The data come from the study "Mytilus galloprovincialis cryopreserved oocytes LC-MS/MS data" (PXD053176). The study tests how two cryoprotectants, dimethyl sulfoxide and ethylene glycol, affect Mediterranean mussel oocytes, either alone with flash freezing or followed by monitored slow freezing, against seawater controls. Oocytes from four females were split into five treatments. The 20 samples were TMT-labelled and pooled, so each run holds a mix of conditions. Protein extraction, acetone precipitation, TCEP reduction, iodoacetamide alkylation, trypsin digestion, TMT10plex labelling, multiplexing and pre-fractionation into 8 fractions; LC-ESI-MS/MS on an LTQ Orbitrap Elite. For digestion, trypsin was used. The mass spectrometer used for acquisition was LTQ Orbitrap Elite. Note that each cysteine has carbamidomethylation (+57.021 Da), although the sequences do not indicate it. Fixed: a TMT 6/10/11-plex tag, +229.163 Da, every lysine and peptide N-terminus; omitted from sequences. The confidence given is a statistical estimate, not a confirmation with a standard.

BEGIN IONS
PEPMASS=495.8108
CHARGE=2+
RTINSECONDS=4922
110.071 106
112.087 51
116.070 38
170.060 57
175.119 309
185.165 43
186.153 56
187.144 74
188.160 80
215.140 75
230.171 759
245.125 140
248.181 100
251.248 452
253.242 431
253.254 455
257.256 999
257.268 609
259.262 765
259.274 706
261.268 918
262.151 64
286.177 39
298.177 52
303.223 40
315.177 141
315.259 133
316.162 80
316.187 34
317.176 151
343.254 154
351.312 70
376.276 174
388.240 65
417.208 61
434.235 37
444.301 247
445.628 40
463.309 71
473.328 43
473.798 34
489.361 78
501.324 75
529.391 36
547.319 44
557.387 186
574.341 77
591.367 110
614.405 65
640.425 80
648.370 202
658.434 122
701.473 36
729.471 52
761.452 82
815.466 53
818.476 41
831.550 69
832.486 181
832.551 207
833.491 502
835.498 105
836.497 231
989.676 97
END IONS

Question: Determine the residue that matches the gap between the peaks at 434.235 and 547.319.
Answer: A residue mass of 113.084, that of leucine or isoleucine (L/I), matches the observed gap of 113.084.

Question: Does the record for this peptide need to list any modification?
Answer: The answer is no.

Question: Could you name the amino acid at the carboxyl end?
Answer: Arginine [R].

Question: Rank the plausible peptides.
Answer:
* ITLTASR: 99%

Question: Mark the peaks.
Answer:
112.087,imm. R-NH3
175.119,y(1)
230.171,intact tag
245.125,y(2)-NH3
262.151,y(2)
315.177,y(3)-H2O
315.259,a(1)
316.162,y(3)-NH3
343.254,b(1)
417.208,y(4)-NH3
434.235,y(4)
444.301,b(2)
529.391,a(3)
547.319,y(5)
557.387,b(3)
640.425,b(4)-H2O
648.370,y(6)
658.434,b(4)
701.473,a(5)
729.471,b(5)